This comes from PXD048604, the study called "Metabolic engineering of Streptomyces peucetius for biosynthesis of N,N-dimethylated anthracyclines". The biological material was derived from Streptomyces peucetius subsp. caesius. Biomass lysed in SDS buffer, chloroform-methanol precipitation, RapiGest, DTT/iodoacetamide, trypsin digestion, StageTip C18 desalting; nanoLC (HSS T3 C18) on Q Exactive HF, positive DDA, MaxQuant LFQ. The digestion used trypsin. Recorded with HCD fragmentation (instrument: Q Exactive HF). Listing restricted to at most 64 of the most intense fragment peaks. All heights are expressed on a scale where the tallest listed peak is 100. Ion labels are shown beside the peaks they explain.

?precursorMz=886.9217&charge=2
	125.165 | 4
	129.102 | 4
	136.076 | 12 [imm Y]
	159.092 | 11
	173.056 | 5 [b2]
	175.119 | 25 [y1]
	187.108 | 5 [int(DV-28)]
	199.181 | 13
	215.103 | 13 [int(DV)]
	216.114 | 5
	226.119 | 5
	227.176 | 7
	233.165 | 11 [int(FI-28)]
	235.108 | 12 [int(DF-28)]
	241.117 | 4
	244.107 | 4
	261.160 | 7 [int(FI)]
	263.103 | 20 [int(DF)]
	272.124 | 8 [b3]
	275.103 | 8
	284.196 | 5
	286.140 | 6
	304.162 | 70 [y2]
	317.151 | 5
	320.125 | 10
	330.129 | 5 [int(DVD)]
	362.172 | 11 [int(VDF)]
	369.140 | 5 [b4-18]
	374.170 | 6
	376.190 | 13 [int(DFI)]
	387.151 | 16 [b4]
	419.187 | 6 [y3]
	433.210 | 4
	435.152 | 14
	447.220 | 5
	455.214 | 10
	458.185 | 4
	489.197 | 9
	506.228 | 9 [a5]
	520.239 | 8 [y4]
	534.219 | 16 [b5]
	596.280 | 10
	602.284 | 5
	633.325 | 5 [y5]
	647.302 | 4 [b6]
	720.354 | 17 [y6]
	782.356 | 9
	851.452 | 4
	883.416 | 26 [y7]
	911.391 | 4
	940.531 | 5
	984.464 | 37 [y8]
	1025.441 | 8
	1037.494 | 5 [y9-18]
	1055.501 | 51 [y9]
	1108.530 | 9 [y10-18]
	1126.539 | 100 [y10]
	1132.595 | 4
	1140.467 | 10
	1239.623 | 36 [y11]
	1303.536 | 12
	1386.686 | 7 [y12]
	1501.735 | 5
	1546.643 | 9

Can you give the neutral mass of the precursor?
First m/z − 1.00728, then × 2: 1771.829 Da.

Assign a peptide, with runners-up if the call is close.
GDVDFIAATYSITDER
Confidence: 99%
Alternative assignments: none found
Likely co-fragmented peptide: ILGWYDNEWGYSNR [z=2] - b2 227.18, b3 284.20, y5 596.28, y6 782.36, y8 1025.44, y9 1140.47, y10 1303.54, y12 1546.64